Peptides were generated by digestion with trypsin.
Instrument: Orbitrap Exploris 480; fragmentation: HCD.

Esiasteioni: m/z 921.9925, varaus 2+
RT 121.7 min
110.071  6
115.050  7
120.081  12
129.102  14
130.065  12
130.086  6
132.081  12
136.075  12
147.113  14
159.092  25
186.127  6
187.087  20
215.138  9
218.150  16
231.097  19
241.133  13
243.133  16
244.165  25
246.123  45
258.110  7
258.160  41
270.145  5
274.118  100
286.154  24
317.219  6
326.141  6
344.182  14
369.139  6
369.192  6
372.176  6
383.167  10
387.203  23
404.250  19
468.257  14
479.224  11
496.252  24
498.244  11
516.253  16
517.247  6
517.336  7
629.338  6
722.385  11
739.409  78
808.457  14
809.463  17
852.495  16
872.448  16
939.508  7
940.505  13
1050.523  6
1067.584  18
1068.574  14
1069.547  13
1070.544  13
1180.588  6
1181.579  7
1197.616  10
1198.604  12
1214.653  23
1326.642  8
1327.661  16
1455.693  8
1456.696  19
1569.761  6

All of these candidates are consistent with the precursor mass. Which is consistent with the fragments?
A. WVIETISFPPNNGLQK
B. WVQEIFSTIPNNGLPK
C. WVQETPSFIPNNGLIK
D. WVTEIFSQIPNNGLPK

D, that is, WVTEIFSQIPNNGLPK. Matched b and y ions: 4 for A, 5 for B, 2 for C and 8 for D.

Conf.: 99%
Matched peaks: 120.081 immonium F | 129.102 y1-H2O | 130.086 y1-NH3 | 147.113 y1 | 159.092 immonium W | 244.165 y2 | 258.160 a2 | 286.154 b2 | 344.182 internal TEI | 369.192 b3-H2O | 383.167 internal PNNG | 387.203 b3 | 496.252 internal PNNGL | 722.385 y7-NH3 | 739.409 y7 | 852.495 y8 | 1067.584 y10 | 1197.616 y11-NH3 | 1214.653 y11